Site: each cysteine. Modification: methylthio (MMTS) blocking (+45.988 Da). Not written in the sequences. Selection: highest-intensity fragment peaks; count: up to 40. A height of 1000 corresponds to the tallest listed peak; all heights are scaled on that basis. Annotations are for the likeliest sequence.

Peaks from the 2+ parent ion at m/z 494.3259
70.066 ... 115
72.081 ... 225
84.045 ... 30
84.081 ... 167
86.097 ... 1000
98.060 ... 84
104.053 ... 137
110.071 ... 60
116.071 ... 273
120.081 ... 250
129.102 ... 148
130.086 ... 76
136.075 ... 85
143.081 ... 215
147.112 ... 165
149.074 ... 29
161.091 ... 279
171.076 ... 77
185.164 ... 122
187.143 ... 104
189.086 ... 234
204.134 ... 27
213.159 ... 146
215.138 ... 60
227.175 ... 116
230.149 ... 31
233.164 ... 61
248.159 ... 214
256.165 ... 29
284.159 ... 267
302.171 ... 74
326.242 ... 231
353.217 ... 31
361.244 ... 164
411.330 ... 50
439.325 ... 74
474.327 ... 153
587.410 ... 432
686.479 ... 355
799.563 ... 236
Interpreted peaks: 86.10 imm. L/I | 587.41 y5 | 686.48 y6 | 161.09 a2 | 284.16 b3-H2O | 799.56 y7 | 189.09 b2 | 326.24 internal LVL | 72.08 imm. V | 248.16 y2 | 84.08 imm. K-NH3 | 147.11 y1 | 361.24 y3 | 474.33 y4 | 129.10 y1-H2O | 213.16 internal LV | 185.16 internal LV-CO | 227.18 internal LL | 187.14 internal TL-CO | 171.08 b2-H2O | 130.09 y1-NH3 | 302.17 b3 | 439.33 internal LVLL | 215.14 internal TL | 230.15 y2-H2O
Peptide call: STLVLLLTK 0.99
Chemical formula: C46H86N10O13
Theoretical neutral mass: 986.6376 Da
Mass error: -0.3 ppm
Bonds covered: 7 of 8
Source protein: Alpha-factor-transporting ATPase (STE6, P12866)
Protein positions: 1094-1102
Organism: Saccharomyces cerevisiae
Measured neutral mass: 986.637 Da
Order taken from the database: S1-T2

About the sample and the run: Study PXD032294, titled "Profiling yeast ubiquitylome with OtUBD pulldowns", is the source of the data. Sample organism: Saccharomyces cerevisiae. Conditions of this sample: material: whole cell lysate, affinity pulldown eluate; medium: YPD; time: mid-exponential phase. Proteolysis: trypsin. Measured on Q Exactive.